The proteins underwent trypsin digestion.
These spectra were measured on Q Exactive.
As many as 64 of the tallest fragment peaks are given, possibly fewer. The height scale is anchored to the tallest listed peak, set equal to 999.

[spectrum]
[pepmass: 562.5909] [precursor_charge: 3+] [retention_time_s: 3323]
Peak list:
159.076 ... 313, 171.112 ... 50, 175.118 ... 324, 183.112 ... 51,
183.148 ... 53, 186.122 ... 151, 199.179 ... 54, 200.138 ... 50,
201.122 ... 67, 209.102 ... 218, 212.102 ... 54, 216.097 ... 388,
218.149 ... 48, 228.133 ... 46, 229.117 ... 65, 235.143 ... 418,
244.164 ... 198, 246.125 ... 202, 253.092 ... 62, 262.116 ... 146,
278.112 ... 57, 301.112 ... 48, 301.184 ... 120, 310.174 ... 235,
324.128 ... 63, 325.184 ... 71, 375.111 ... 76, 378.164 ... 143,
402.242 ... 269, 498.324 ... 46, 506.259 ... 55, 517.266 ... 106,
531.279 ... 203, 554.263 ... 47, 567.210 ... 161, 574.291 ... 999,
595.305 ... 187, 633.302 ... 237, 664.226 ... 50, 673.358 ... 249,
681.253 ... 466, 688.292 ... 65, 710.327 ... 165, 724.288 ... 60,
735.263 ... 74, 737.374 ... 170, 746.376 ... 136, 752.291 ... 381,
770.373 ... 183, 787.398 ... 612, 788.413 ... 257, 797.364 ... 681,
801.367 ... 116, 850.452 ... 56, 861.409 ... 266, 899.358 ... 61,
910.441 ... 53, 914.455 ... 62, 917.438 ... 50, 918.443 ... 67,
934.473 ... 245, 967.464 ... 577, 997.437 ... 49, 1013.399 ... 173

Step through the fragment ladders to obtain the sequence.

With m/z 562.5909 and charge 3+, the precursor has a neutral mass of 1684.751 Da.

From the C-terminus, the y series, with water plus one proton (19.018) as its origin:
y1 175.118: +156.100 = R
y3 402.242: +227.124 = a gap that fits A + R, or L/I + N, or Q + V (order open)
y4 517.266: +115.024 = D
y5 574.291: +57.025 = G
y6 673.358: +99.067 = V
y7 787.398: +114.040 = N
y8 934.473: +147.075 = F
From the final y ion to the whole peptide (MH+): 751.29 = a gap, left open

b-ion ladder, read starting at the N-terminus, from a single proton (1.007):
b2 209.102: +208.095 = a gap that fits A + H (order open)
b3 324.128: +115.026 = D
b5 567.210: +243.082 = a gap that fits D + Q, or E + N, or G + W (order open)
b6 681.253: +114.043 = N
b7 752.291: +71.038 = A
b8 899.358: +147.067 = F
b9 1013.399: +114.041 = N

The steps fix {208.095}D{243.082}NAFNVGD{227.124}R, where a mass stands for residues that they leave open.

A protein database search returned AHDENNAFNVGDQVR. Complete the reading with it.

- AH: calculated 208.096, observed 208.095
- EN: calculated 243.086, observed 243.082
- QV: calculated 227.127, observed 227.124
Whole peptide: calculated 1684.755 Da, measured 1684.751.

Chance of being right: 99%
Identified fragments:
  175.12 y1
  402.24 y3
  517.27 y4
  574.29 y5
  673.36 y6
  787.40 y7
  934.47 y8
  209.10 b2
  324.13 b3
  567.21 b5
  681.25 b6
  752.29 b7
  899.36 b8
  1013.40 b9
  770.37 y7-17
  917.44 y8-17
  664.23 b6-17
  735.26 b7-17
  200.14 int(QV-28)
  228.13 int(QV)
  253.09 int(HD)
  262.12 int(FN)
  301.11 int(GDQ)